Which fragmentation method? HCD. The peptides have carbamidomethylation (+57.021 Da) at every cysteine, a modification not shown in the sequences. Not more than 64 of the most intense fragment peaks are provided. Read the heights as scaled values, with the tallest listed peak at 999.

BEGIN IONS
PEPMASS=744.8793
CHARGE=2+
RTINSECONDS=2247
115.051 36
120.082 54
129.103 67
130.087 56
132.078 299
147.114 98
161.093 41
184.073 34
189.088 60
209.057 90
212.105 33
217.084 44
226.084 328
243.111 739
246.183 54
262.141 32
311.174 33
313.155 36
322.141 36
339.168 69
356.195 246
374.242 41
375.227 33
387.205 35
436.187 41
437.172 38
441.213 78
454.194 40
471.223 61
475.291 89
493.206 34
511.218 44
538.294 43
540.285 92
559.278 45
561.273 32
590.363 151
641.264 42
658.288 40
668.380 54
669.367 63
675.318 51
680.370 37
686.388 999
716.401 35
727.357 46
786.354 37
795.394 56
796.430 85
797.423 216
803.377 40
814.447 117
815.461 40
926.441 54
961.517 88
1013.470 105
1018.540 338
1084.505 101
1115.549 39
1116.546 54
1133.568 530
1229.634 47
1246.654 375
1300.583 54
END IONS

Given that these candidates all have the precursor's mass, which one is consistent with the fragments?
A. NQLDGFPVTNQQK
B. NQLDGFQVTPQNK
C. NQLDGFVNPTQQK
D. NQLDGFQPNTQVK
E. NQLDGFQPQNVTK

D, that is, NQLDGFQPNTQVK.

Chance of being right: 0.99
Peak labels: 120.082 = Imm-F, 129.103 = y1-H2O, 130.087 = y1-NH3, 147.114 = y1, 212.105 = internal-PN, 226.084 = b2-NH3, 243.111 = b2, 246.183 = y2, 313.155 = internal-PNT, 339.168 = b3-NH3, 356.195 = b3, 374.242 = y3, 441.213 = internal-QPNT, 454.194 = b4-NH3, 471.223 = b4, 475.291 = y4, 511.218 = b5-NH3, 540.285 = internal-PNTQV, 658.288 = b6-NH3, 668.380 = y6-H2O, 669.367 = y6-NH3, 675.318 = b6, 686.388 = y6, 786.354 = b7-NH3, 796.430 = y7-H2O, 797.423 = y7-NH3, 803.377 = b7, 814.447 = y7, 961.517 = y8, 1018.540 = y9, 1115.549 = y10-H2O, 1116.546 = y10-NH3, 1133.568 = y10, 1229.634 = y11-NH3, 1246.654 = y11